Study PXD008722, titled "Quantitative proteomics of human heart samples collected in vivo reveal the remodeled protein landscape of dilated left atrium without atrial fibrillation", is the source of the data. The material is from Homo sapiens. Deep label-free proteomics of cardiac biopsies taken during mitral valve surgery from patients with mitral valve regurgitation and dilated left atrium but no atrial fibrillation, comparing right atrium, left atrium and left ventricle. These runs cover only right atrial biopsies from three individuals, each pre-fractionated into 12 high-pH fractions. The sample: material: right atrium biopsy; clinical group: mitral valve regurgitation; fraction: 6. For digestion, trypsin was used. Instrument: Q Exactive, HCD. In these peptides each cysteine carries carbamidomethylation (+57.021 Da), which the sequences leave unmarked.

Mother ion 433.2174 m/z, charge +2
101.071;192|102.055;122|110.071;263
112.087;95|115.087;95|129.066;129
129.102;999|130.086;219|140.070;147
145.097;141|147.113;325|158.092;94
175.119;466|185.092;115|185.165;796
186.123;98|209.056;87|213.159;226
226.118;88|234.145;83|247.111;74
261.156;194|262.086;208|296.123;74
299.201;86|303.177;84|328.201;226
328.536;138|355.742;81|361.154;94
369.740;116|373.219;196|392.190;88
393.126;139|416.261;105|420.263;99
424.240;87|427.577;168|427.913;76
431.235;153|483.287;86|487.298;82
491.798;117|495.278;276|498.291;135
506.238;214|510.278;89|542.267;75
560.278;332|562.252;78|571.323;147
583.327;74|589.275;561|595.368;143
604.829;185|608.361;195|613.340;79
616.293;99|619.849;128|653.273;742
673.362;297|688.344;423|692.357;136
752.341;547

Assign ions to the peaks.
147.113 y1+ +K, 261.156 y2+ +N, 506.238 y4+ +NM, 653.273 y5+ +M[Oxidation], 752.341 y6+ +V, 213.159 b2+ +IV, 129.102 y1-H2O+, 130.086 y1-NH3+, 589.275 y5-CH4SO+, 688.344 y6-CH4SO+, 185.165 a2+, 361.154 VM[Oxidation]N internal, 393.126 M[Oxidation]NM internal

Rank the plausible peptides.
IVM[Oxidation]NMNK (0.98)